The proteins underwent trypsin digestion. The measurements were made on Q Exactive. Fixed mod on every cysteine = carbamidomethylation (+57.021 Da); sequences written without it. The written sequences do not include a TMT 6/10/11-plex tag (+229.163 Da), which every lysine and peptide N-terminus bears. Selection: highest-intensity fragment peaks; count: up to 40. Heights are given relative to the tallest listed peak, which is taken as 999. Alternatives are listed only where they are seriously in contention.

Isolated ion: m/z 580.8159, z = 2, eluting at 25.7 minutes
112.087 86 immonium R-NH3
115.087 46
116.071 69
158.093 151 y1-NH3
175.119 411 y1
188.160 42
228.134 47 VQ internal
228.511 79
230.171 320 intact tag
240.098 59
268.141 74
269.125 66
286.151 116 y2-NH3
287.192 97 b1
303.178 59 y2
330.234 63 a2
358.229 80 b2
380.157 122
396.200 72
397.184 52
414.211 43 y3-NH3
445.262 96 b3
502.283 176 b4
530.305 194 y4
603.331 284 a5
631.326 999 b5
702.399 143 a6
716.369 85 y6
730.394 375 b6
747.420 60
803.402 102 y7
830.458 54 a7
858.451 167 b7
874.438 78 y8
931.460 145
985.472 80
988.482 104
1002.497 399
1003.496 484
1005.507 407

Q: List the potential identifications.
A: {"GASGEVQQR": 0.99}

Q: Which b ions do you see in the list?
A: b1, b2, b3, b4, b5, b6 and b7.